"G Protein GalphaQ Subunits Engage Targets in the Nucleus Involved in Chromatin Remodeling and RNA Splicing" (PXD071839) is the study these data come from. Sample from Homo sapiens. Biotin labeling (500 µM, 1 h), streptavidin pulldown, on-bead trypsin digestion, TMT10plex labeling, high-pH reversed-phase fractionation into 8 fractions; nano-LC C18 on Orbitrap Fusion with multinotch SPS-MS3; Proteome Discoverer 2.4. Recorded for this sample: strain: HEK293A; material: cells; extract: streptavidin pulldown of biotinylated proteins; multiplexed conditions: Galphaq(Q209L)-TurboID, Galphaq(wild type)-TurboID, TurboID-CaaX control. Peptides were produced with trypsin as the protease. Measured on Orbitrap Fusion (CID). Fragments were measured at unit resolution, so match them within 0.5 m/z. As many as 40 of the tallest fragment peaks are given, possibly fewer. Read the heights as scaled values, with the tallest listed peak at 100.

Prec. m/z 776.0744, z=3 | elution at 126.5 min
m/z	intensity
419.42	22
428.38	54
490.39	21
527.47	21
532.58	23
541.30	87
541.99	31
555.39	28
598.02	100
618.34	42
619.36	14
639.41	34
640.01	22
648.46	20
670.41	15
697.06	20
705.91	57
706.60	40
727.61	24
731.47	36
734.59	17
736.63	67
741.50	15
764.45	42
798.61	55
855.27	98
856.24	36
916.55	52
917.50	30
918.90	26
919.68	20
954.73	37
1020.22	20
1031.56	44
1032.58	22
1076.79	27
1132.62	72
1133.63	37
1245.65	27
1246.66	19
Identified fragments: y4+ 490.39 | y5+ 618.34 | y6+ 731.47 | y8+ 916.55 | y9+ 1031.56 | y10+ 1132.62 | y11+ 1245.65 | y13++ 736.63 | b2+ 555.39 | b3+ 670.41 | b4+ 741.50 | b5++ 428.38 | b7++ 541.30 | b8++ 598.02 | b9++ 648.46 | b10++ 705.91 | b11++ 734.59 | b12++ 798.61 | b13++ 855.27 | b14++ 918.90 | b15++ 954.73 | b16++ 1020.22 | b17++ 1076.79 | y13-H2O++ 727.61 | b9-H2O++ 639.41 | b10-H2O++ 697.06 | a2+ 527.47 | y3+ or b5-H2O++ 419.42 | y5+ 13C 619.36 | y8+ 13C 917.50 | y9+ 13C 1032.58 | y10+ 13C 1133.63 | y11+ 13C 1246.66
Assignment: [TMTpro]-IHN[Deamidated]ANPELTDGQIQAMLR
Estimated probability: 85%
Competing matches: [TMTpro]-IHNAN[Deamidated]PELTDGQIQAMLR - 15%
Backbone bonds with an ion: 15 of 17
From protein: Acetyl-CoA carboxylase 1 (ACACA, Q13085)
Precursor neutral mass: 2325.201 Da
Residues whose order the peaks leave open: I1-H2, P6-E7